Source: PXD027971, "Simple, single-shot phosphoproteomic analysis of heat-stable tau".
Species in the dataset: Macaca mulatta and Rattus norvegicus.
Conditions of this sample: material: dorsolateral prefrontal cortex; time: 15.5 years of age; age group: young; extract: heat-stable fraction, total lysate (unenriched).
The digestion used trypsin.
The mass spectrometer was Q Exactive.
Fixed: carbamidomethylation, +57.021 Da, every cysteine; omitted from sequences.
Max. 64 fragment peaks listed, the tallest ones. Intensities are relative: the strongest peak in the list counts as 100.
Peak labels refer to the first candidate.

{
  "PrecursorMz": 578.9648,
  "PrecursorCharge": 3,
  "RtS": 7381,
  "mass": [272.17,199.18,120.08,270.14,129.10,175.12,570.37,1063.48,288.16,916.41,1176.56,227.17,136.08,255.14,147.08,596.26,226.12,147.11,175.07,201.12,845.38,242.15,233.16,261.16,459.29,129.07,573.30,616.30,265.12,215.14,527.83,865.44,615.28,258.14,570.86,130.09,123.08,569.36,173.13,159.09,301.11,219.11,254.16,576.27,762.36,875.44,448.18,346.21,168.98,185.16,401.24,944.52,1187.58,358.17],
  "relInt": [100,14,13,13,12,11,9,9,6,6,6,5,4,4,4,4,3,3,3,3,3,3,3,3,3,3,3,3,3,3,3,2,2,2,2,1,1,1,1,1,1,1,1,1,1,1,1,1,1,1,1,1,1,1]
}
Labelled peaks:
175.12	y1
272.17	y2
573.30	y5
1187.58	y11
175.07	b2
288.16	b3
401.24	b4
254.16	y2-H2O
255.14	y2-NH3
270.14	b3-H2O
616.30	b12-H2O++
147.08	a2
129.07	AG internal
173.13	SI-CO internal
199.18	II-CO internal
201.12	SI internal
219.11	FA internal
227.17	II internal
233.16	IF-CO internal
261.16	IF internal
301.11	AGGD internal
358.17	GGDK internal
120.08	immonium F
159.09	immonium W
Call: SSIIFAGGDKWSVDPR
Conf.: probable, 90%
PTMs: none
Theoretical neutral mass: 1733.8737 Da
Precursor error: -0.6 ppm
Share of listed intensity explained: 68%
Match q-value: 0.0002
Neutral mass: 1733.873 Da
Stretches of unproven order: A6-W11, S12-D14